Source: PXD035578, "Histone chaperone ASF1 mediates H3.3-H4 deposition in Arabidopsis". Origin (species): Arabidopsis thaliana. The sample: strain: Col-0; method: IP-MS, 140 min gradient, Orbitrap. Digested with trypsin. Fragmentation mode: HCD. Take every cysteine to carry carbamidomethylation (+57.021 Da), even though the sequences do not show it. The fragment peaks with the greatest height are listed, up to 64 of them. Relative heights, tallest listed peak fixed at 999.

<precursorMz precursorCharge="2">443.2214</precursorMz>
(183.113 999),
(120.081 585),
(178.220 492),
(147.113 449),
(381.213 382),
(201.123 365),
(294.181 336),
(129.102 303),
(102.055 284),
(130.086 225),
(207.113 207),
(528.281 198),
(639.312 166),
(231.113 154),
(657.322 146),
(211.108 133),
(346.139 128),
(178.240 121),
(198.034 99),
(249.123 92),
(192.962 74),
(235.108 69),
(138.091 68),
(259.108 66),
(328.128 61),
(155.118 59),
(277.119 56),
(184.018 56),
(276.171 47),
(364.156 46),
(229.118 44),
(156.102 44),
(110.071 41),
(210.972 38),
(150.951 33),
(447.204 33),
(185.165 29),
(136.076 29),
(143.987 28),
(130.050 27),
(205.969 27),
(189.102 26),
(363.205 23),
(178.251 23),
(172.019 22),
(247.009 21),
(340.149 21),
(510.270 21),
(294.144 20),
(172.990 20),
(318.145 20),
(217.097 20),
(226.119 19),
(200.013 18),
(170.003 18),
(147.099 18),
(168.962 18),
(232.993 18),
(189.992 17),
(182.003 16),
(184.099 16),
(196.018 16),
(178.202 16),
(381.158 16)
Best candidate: EVEFSFK, 99%
Matched intensity: 58%; Bonds covered: 5 of 6; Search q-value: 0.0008; Precursor neutral mass: 884.428 Da
Annotated peaks:
147.113 y1 +K
294.181 y2 +F
381.213 y3 +S
528.281 y4 +F
657.322 y5 +E
229.118 b2 +EV
129.102 y1-H2O
130.086 y1-NH3
276.171 y2-H2O
363.205 y3-H2O
510.270 y4-H2O
639.312 y5-H2O
211.108 b2-H2O
340.149 b3-H2O
102.055 a1
201.123 a2
207.113 internal-FS-CO
217.097 internal-FS-H2O
235.108 internal-FS
249.123 internal-EF-CO
259.108 internal-EF-H2O
277.119 internal-EF
120.081 imm. F